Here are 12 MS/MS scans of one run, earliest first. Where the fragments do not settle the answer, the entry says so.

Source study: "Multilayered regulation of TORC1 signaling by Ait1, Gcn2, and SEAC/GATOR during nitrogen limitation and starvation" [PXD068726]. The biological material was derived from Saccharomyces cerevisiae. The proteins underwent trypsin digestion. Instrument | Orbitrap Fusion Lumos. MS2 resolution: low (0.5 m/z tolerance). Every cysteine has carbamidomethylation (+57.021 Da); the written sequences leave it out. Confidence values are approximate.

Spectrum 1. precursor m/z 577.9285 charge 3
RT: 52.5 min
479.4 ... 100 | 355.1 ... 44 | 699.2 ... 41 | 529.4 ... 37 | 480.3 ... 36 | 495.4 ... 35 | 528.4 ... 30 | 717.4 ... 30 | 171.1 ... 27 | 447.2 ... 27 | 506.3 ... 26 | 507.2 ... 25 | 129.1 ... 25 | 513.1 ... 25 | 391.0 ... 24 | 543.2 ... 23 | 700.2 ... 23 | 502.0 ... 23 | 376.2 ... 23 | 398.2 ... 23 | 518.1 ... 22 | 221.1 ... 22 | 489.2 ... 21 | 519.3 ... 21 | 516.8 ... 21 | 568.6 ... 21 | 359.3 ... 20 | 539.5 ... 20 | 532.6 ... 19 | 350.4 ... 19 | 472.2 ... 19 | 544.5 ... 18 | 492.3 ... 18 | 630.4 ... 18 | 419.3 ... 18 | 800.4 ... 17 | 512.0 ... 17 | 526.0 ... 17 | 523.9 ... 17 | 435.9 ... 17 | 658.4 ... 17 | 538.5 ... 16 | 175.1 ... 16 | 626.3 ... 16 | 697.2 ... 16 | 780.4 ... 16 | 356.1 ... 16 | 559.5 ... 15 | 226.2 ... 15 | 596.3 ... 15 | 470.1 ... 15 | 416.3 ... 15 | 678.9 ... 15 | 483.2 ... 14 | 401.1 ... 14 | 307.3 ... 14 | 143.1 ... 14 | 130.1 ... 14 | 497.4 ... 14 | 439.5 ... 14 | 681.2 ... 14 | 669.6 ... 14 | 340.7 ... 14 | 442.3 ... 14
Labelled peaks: {"y1": 175.1, "y3": 376.2, "y4": 447.2, "b4": 401.1, "b5": 472.2, "b6": 543.2, "b14++": 678.9, "b7-H2O": 596.3, "a2": 171.1}
Peptide: TPTTAAATTTSS[Phospho]NANSR
Reliability: very low, 35%
Other possibilities: TPTTAAATTTS[Phospho]SNANSR - very low, 30%; T[Phospho]PTTAAATTTSSNANSR - very low, 10%; TPTTAAATT[Phospho]TSSNANSR - very low, 5%; anything else - very low, 20%

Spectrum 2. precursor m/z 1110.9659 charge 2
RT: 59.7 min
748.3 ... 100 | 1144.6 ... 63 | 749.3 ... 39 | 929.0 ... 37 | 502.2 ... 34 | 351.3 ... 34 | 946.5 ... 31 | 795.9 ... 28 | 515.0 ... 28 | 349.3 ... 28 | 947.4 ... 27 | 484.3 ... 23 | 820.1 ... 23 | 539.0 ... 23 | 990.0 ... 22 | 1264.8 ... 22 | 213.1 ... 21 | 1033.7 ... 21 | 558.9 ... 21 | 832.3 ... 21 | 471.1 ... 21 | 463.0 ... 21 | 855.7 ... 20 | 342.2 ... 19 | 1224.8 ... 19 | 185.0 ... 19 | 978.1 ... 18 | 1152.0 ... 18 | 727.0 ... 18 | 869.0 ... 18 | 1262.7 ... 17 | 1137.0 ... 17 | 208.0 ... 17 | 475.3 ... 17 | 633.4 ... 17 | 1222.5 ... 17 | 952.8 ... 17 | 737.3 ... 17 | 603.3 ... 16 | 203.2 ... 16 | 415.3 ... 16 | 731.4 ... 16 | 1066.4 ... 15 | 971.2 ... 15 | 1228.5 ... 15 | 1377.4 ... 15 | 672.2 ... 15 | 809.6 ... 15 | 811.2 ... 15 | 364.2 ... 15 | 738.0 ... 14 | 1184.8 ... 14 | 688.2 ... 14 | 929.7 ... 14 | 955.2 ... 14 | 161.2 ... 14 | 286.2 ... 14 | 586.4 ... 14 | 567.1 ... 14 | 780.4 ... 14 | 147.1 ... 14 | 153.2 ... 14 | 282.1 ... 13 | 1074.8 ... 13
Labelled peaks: {"y1": 147.1, "y3": 349.3, "y4": 463.0, "y7": 748.3, "y9": 946.5, "y11": 1144.6, "y18++": 952.8, "b8": 809.6, "y6-H2O": 633.4, "y7-NH3": 731.4, "b2-H2O": 213.1, "b4-H2O": 415.3, "b5-H2O": 502.2, "b6-H2O": 603.3, "a2": 203.2, "y7 iso1": 749.3}
Peptide: ETSDSTSTST[Phospho]PTPTPSTNDSK
Reliability: very low, 20%
Other possibilities: ETSDS[Phospho]TSTSTPTPTPSTNDSK - very low, 15%; ETS[Phospho]DSTSTSTPTPTPSTNDSK - very low, 10%; ETSDSTSTS[Phospho]TPTPTPSTNDSK - very low, 10%; anything else - low, 45%

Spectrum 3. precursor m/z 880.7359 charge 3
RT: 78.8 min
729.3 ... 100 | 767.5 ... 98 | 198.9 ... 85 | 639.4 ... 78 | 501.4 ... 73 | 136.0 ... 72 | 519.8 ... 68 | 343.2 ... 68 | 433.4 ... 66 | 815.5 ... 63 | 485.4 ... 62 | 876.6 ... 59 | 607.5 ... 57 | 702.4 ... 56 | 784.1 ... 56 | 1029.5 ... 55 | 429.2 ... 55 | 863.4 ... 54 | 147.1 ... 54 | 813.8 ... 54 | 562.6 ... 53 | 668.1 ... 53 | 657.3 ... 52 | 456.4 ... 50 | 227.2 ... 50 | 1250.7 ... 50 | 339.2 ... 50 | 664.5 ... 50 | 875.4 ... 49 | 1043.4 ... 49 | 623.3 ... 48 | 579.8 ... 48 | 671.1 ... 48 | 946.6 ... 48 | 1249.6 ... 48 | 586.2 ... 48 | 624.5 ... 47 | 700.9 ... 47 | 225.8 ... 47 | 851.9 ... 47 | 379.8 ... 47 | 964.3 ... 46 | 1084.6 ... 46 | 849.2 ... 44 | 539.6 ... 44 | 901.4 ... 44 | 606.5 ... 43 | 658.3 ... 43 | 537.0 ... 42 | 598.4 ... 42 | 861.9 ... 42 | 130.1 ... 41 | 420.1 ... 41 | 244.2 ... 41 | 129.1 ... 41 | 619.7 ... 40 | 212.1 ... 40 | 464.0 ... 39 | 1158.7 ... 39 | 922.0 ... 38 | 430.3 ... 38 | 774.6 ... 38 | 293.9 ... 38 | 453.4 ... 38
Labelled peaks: {"y1": 147.1, "b2": 244.2, "b6++": 293.9, "b9": 875.4, "b11++": 539.6, "b13": 1249.6, "a1 or y1-H2O": 129.1, "y4 or b5": 485.4, "imm. Y": 136.0}
Peptide: RSIAGTDSSDSTAYTTASESS[Phospho]PQLK
Reliability: low, 55%
Other possibilities: RSIAGTDSSDSTAYTTASES[Phospho]SPQLK - very low, 10%; anything else - very low, 35%

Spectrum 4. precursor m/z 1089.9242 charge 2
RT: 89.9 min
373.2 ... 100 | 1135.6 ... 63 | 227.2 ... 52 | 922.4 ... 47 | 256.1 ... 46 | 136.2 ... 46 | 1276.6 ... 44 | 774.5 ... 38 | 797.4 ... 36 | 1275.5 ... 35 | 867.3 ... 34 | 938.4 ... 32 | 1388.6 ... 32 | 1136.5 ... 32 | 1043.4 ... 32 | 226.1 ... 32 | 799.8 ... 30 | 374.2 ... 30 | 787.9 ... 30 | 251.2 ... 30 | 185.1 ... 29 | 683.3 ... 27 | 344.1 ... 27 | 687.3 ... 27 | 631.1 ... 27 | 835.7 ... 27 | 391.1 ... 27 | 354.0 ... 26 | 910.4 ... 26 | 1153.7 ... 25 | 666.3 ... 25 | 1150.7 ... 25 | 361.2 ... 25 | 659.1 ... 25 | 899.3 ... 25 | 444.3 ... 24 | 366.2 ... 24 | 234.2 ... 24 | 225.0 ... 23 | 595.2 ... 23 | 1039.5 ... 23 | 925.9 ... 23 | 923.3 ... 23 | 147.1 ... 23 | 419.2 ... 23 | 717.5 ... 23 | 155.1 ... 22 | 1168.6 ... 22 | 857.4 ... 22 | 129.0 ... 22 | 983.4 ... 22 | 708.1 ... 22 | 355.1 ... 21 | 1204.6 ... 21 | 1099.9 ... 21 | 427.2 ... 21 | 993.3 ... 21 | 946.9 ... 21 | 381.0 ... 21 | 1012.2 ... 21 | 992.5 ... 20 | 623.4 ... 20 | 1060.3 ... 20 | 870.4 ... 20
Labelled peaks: {"y1": 147.1, "y3": 373.2, "y4": 444.3, "y7": 797.4, "y8": 910.4, "y9": 1039.5, "b3": 354.0, "b8": 1012.2, "y1-H2O": 129.0, "y4-NH3": 427.2, "b3-H3PO4": 256.1, "b4-H3PO4": 419.2, "imm. Y": 136.2, "y3 iso1": 374.2}
Peptide: GES[Phospho]YQS[Phospho]AEQEIDHTAPEK
Reliability: fairly high, 85%
Other possibilities: GES[Phospho]Y[Phospho]QSAEQEIDHTAPEK - very low, 10%; GESY[Phospho]QS[Phospho]AEQEIDHTAPEK - very low, 5%
PTMs: phosphorylation on S3 and phosphorylation on S6
Theoretical neutral mass: 2177.8192 Da
Share of listed intensity explained: 25%

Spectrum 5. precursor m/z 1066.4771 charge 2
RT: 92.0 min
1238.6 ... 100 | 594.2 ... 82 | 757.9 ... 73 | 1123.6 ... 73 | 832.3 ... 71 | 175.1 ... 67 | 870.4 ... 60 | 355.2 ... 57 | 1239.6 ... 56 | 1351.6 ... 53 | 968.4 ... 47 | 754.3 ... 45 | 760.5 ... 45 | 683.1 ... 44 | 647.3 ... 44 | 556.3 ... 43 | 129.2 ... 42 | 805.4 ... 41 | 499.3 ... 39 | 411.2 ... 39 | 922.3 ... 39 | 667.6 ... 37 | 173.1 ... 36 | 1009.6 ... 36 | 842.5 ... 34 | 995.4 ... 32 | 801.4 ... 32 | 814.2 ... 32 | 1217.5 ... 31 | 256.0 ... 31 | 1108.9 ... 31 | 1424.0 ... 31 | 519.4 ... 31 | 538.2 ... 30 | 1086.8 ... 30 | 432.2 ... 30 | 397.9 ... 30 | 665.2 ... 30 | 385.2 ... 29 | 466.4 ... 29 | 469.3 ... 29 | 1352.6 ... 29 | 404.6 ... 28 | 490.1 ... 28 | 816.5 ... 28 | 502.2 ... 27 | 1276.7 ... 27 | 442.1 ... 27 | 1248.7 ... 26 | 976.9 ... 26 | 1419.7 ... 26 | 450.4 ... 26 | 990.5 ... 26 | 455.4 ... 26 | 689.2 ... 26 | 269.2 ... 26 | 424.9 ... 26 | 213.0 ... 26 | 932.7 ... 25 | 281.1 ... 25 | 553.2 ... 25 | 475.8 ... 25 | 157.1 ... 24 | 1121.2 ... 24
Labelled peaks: {"y1": 175.1, "y5": 519.4, "y6": 647.3, "y8": 832.3, "y9": 995.4, "y10": 1123.6, "y11": 1238.6, "y12": 1351.6, "y5-NH3": 502.2, "b3-NH3": 269.2, "b4-H3PO4": 355.2, "a2 or y1-H2O": 157.1, "a5 or y10-H2O++": 553.2, "y11 iso1": 1239.6, "y12 iso1": 1352.6}
Peptide: IATS[Phospho]QEAIDQYNAQATGDR
Reliability: medium, 75%
Other possibilities: IAT[Phospho]SQEAIDQYNAQATGDR - very low, 25%

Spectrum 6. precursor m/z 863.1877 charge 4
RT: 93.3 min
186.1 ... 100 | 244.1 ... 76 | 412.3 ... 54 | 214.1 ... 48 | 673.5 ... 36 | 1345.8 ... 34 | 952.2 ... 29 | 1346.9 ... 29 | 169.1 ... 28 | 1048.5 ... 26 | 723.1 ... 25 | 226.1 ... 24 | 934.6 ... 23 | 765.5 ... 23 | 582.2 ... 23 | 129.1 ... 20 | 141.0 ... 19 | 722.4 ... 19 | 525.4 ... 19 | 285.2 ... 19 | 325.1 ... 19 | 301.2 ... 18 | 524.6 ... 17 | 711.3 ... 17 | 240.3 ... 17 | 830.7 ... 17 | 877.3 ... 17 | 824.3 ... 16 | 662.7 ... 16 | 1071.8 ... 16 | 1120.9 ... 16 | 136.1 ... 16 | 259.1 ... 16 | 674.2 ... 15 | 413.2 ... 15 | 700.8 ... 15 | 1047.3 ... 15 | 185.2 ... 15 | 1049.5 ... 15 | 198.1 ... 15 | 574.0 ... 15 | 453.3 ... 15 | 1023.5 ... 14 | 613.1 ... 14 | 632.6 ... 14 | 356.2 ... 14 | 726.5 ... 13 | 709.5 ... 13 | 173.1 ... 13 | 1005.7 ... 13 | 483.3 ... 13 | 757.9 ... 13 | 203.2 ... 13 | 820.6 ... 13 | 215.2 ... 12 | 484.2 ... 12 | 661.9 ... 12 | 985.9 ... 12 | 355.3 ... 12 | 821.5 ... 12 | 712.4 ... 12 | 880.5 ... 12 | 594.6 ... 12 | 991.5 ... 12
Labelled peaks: {"y2": 244.1, "y4": 412.3, "y7": 726.5, "y10++": 574.0, "y13++": 722.4, "y20++": 1120.9, "b2": 214.1, "b3": 285.2, "b9": 824.3, "y1-H2O": 129.1, "y2-H2O": 226.1, "y10-H3PO4": 1048.5, "y13-H3PO4": 1345.8, "y13-H3PO4++": 673.5, "b6-NH3": 483.3, "a2": 186.1, "y5 or y9++": 525.4, "y14++ or y21-H3PO4+++": 757.9, "b10-H2O or y17-H2O++": 934.6, "y20-H3PO4++ or y19++": 1071.8, "y4 iso1": 413.2, "y13-H3PO4 iso1": 1346.9}
Peptide: NVASGAPVQKEEPEQEEIAPSLPS[Phospho]RNSIPAPK
Reliability: low, 55%
Other possibilities: NVASGAPVQKEEPEQEEIAPSLPSRNS[Phospho]IPAPK - low, 40%

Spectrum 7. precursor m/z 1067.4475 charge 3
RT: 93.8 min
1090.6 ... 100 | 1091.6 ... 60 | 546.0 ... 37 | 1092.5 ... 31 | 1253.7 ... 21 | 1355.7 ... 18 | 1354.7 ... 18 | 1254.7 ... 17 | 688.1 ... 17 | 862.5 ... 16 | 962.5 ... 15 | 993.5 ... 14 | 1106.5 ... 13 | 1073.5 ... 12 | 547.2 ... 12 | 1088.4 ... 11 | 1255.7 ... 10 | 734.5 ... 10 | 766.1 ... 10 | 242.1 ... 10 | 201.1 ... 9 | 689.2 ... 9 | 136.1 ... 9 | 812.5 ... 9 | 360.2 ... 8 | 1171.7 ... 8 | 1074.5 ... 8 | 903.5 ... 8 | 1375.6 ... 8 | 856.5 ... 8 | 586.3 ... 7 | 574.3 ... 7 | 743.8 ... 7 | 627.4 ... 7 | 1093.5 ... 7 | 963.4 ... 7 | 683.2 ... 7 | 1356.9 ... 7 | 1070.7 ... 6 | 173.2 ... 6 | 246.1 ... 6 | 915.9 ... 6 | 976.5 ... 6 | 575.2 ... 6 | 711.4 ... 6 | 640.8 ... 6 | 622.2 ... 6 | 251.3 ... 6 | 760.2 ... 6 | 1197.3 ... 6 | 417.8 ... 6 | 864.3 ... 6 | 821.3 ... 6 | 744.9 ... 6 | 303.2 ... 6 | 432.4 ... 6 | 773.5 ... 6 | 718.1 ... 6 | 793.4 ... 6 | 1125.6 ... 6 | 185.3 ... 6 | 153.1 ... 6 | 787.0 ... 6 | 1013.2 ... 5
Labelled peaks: {"y2": 303.2, "y6": 734.5, "y7": 862.5, "y8": 993.5, "y9": 1090.6, "y9++": 546.0, "y10": 1253.7, "y10++": 627.4, "y11": 1354.7, "b9": 1106.5, "y8-NH3": 976.5, "y9-NH3": 1073.5, "b2-H2O": 201.1, "b9-H2O": 1088.4, "b12-H3PO4": 1375.6, "imm. Y": 136.1, "y9-NH3 iso1": 1074.5, "y9 iso1": 1091.6, "y10 iso1": 1254.7, "y11 iso1": 1355.7}
Peptide: MSDEEHTFET[Phospho]ADAGSSATYPMQCSALRK
Reliability: low, 40%
Other possibilities: MS[Phospho]DEEHTFETADAGSSATYPMQCSALRK - very low, 25%; MSDEEHT[Phospho]FETADAGSSATYPMQCSALRK - very low, 15%; anything else - very low, 20%

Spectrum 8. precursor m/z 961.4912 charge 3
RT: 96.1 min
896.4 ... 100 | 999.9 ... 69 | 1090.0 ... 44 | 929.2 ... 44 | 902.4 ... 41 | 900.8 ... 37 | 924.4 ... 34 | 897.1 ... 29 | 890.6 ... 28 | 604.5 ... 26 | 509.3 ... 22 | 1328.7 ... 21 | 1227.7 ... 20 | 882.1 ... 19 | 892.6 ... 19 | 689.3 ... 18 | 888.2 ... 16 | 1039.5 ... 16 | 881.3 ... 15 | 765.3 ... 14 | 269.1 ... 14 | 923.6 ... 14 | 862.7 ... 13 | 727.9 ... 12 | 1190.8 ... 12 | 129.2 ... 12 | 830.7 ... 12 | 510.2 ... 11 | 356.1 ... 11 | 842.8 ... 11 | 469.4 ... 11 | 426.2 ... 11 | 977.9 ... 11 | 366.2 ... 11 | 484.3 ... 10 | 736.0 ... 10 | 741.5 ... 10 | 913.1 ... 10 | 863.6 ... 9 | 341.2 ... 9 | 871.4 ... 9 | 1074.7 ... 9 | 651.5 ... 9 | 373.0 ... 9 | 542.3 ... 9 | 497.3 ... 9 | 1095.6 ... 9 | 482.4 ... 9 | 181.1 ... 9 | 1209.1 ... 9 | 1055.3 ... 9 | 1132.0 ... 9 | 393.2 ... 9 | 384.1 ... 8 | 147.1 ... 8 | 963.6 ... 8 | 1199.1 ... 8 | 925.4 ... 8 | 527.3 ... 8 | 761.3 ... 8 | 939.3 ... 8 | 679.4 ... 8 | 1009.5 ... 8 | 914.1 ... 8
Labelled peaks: {"y11++": 604.5, "y17++": 900.8, "b4": 426.2, "b5": 527.3, "b8": 902.4, "b2-H2O": 181.1, "b5-H2O": 509.3, "y9 or y19++": 1039.5, "precursor-H3PO4+++": 929.2}
Peptide: TPARTPT[Phospho]PT[Phospho]PPVVAEPAISPRPVSQR
Reliability: very low, 35%
Other possibilities: TPART[Phospho]PT[Phospho]PTPPVVAEPAISPRPVSQR - very low, 30%; TPART[Phospho]PTPT[Phospho]PPVVAEPAISPRPVSQR - very low, 15%; T[Phospho]PARTPT[Phospho]PTPPVVAEPAISPRPVSQR - very low, 5%; anything else - very low, 15%

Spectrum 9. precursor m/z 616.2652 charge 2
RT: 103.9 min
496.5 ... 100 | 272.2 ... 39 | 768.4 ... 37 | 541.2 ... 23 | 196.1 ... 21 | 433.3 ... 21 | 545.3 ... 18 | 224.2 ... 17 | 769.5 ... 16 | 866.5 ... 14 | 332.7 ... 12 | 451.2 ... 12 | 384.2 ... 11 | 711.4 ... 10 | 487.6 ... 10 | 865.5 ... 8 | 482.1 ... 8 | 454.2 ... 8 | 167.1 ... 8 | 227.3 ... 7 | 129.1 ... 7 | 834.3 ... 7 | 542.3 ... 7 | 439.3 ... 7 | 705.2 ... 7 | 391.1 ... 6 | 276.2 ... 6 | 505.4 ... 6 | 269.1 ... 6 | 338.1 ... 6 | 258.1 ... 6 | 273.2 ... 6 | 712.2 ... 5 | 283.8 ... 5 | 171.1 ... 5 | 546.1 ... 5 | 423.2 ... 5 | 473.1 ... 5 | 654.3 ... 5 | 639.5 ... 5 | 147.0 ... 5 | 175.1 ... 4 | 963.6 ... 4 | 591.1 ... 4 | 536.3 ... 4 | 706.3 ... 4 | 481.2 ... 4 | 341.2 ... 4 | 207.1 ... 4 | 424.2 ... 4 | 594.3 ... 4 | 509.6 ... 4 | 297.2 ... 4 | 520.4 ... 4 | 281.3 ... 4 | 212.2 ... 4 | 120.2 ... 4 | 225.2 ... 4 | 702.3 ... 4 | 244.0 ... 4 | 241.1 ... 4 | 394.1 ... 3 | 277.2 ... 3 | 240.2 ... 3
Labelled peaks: {"y1": 175.1, "y2": 272.2, "y3": 439.3, "y8": 866.5, "y9": 963.6, "b2": 269.1, "b4": 423.2, "y3-H3PO4": 341.2, "y4-H3PO4": 454.2, "y5-H3PO4": 541.2, "y6-H3PO4": 654.3, "y7-H3PO4": 711.4, "y8-H3PO4": 768.4, "y9-H3PO4": 865.5, "y9-H3PO4++": 433.3, "b2-H3PO4": 171.1, "a2": 241.1, "a3": 338.1, "y5-H3PO4 iso1": 542.3, "y7-H3PO4 iso1": 712.2, "y8-H3PO4 iso1": 769.5}
Peptide: TS[Phospho]PGGLSIS[Phospho]PR
Reliability: medium, 70%
Other possibilities: T[Phospho]SPGGLSIS[Phospho]PR - very low, 30%

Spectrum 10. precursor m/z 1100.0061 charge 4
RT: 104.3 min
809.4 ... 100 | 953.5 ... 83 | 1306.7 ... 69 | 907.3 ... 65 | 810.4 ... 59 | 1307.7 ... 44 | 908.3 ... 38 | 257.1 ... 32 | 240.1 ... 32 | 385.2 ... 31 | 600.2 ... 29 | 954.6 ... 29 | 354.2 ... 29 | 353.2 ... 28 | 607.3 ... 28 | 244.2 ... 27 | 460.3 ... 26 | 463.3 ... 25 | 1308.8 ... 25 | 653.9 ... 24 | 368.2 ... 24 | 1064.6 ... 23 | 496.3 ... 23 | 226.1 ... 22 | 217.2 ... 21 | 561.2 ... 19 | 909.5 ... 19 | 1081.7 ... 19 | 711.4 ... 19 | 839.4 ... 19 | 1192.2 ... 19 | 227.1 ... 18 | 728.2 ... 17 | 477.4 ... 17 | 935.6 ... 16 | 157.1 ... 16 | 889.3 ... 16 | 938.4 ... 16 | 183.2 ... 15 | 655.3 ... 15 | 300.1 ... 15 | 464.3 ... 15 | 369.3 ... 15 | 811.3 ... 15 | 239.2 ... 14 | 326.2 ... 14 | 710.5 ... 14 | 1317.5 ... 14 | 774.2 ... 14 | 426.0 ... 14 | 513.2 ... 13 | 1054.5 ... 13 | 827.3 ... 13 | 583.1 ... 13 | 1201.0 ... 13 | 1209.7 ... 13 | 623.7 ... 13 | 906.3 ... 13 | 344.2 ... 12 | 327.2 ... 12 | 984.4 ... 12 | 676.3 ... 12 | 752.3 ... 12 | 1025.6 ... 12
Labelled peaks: {"y4": 463.3, "y5": 600.2, "y8": 953.5, "y8++": 477.4, "y11": 1306.7, "y11++": 653.9, "y18++": 1081.7, "b2": 244.2, "b5++": 353.2, "b7": 907.3, "b18++": 1054.5, "y2-H2O": 257.1, "y7-NH3": 839.4, "b2-H2O": 226.1, "b4-H3PO4": 460.3, "b5-H3PO4": 607.3, "b6-H2O": 774.2, "b7-H3PO4": 809.4, "b7-H2O": 889.3, "y10 or y20++": 1209.7, "b7-H3PO4 iso1": 810.4, "b7 iso1": 908.3, "y8 iso1": 954.6, "y11 iso1": 1307.7}
Peptide: SRFS[Phospho]FSDPFSNDSPLSQQQSQQQQQQPQQPQQHSTQK
Reliability: low, 55%
Other possibilities: SRFSFSDPFSNDS[Phospho]PLSQQQSQQQQQQPQQPQQHSTQK - very low, 15%; S[Phospho]RFSFSDPFSNDSPLSQQQSQQQQQQPQQPQQHSTQK - very low, 5%; anything else - very low, 25%

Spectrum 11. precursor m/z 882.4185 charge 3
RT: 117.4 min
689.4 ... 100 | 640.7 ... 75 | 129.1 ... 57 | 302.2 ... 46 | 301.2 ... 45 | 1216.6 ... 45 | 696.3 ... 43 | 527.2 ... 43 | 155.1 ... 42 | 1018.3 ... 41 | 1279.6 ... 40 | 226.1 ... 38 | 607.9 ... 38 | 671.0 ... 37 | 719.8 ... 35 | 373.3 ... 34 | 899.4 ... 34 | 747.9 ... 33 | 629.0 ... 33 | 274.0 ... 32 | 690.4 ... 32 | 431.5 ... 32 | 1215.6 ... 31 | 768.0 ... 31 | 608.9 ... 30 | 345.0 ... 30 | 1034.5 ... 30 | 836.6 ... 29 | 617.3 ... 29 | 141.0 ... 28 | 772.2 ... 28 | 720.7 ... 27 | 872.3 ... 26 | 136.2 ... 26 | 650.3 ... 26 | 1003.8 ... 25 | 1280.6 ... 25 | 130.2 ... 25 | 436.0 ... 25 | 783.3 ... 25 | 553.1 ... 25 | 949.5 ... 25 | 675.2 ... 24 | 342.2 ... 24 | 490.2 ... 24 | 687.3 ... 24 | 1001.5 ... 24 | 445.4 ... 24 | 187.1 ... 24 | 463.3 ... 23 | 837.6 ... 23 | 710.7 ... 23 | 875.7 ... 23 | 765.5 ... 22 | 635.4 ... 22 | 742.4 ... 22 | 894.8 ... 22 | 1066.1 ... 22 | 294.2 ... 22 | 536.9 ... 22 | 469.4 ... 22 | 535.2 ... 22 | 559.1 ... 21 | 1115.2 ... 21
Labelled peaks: {"y5": 463.3, "y7": 689.4, "y8": 836.6, "y13": 1279.6, "y13++": 640.7, "y1-H2O": 129.1, "b8-H3PO4": 783.3, "b10-NH3": 1034.5, "y7 iso1": 690.4, "y13 iso1": 1280.6}
Peptide: NS[Phospho]SVGKIDLGDTVPGFAAM[Oxidation]PESAASK
Reliability: low, 50%
Other possibilities: NSS[Phospho]VGKIDLGDTVPGFAAM[Oxidation]PESAASK - very low, 35%

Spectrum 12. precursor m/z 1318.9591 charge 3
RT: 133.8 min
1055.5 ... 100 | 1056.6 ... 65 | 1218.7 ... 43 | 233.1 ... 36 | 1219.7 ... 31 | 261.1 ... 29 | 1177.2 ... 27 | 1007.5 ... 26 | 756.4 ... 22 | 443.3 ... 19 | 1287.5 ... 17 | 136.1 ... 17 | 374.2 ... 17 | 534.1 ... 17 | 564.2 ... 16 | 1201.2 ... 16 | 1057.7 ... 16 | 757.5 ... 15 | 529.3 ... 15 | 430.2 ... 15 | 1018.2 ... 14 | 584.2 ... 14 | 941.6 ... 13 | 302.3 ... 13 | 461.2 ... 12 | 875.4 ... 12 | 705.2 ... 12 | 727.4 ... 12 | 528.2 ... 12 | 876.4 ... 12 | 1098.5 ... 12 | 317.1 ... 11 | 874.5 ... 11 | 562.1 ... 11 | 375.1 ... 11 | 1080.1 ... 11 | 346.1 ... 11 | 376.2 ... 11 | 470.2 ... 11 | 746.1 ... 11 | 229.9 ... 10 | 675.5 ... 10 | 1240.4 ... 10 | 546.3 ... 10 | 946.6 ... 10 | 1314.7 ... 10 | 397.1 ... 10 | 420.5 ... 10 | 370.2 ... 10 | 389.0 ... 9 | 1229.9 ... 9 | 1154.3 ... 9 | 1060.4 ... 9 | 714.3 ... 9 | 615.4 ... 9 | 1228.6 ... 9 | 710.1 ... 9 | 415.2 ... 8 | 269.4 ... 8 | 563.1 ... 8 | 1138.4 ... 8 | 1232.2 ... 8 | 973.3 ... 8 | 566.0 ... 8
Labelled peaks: {"y3": 317.1, "y4": 430.2, "y5": 529.3, "y7": 756.4, "y10": 1055.5, "y11": 1218.7, "b3": 302.3, "b5": 562.1, "b8": 875.4, "imm. Y": 136.1, "y10 iso1": 1056.6, "y11 iso1": 1219.7}
Peptide: GEDPYISLPNQEDS[Phospho]QEEKQELQVYPSDNLVLAAR
Reliability: medium, 75%
Other possibilities: GEDPYIS[Phospho]LPNQEDSQEEKQELQVYPSDNLVLAAR - very low, 10%